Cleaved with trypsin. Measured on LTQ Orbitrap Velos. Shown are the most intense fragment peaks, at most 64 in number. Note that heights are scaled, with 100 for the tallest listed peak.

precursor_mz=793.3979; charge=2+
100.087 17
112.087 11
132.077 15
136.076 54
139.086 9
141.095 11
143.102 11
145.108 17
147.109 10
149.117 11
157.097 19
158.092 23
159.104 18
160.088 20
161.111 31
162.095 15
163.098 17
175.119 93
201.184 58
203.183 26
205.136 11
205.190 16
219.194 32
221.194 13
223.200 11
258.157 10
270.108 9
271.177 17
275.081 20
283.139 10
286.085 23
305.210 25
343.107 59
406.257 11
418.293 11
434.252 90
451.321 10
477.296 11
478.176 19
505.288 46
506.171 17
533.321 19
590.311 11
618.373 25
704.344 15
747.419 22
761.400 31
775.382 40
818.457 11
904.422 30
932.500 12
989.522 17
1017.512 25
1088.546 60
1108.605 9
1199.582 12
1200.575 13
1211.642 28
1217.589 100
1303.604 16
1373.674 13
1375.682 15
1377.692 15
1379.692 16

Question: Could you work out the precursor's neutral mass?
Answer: (m/z − 1.00728) × 2 = 1584.781 Da.

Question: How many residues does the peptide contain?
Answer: 11 residues in total.

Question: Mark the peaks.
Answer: 175.119 -> y1 +R | 434.252 -> b1 +[iTRAQ8plex]-E | 505.288 -> b2 +A | 618.373 -> b3 +L | 747.419 -> b4 +E | 818.457 -> b5 +A | 932.500 -> b6 +N | 989.522 -> b7 +G | 158.092 -> y1-NH3 | 258.157 -> y2-CH4SO | 704.344 -> y6-CH4SO | 775.382 -> y7-CH4SO | 904.422 -> y8-CH4SO | 1017.512 -> y9-CH4SO | 1088.546 -> y10-CH4SO | 406.257 -> a1 | 477.296 -> a2 | 761.400 -> parent-CH4SO²⁺ | 112.087 -> immonium R-NH3 | 305.210 -> cleaved tag

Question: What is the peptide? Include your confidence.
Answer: {"[iTRAQ8plex]-EALEANGFQM[Oxidation]R": "firm, 99%"}

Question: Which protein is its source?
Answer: CSD domain-containing protein (PHATRDRAFT_47905, B7G5B5), residues 254 to 264.